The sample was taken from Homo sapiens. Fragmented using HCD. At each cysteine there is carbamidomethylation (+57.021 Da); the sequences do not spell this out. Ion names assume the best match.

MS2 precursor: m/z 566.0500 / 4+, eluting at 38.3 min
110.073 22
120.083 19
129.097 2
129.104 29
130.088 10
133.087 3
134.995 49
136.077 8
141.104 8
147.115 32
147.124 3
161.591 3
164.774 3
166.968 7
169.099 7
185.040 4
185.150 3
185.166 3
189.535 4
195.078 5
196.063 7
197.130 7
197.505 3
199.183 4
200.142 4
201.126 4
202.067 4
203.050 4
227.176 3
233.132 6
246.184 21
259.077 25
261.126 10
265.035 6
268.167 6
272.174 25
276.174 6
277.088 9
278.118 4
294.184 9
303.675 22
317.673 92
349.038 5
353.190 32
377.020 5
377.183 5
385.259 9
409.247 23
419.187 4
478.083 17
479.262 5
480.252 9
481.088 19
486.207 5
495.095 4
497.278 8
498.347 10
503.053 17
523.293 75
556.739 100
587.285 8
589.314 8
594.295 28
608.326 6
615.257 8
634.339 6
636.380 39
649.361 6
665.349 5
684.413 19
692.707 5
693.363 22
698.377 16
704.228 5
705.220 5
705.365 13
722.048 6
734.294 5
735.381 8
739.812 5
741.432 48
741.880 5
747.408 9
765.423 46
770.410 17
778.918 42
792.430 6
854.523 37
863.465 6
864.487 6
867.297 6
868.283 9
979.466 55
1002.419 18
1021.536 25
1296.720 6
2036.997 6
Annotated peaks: 317.673: b(6)++, 778.918: y(14)++, 147.115: y(1)+, 353.190: b(7)++, 129.104: y(1)-H2O+, 594.295: y(5)+, 1021.536: y(10)+, 110.073: immonium H, 693.363: y(6)+, 120.083: immonium F, 770.410: y(14)-NH3++, 698.377: y(19)+++, 705.365: b(7)+, 130.088: y(1)-NH3+, 294.184: y(2)+, 480.252: y(4)+, 136.077: immonium Y, 735.381: b(14)++, 141.104: a(2)+, 497.278: b(5)+, 169.099: b(2)+, 276.174: y(2)-H2O+, 722.048: y(20)+++, 863.465: y(8)+, 634.339: b(6)+, 1296.720: y(12)+, 792.430: y(7)+, 268.167: b(3)+, 665.349: y(18)+++, 479.262: b(5)-H2O+
Peptide: PAVTQHAPYFKGTAVVNGEFK
Confidence: very likely, 90%
Modifications: none; Molecular formula: C105H157N27O29; Calculated mass: 2260.1641 Da; Explained intensity: 36%; Backbone bonds with an ion: 15 of 20; Species: Homo sapiens; Observed mass: 2260.171 Da; Order not fixed by the main ion series: T4-Q5, P8-Y9, F10-K11, G12-T13, G18-E19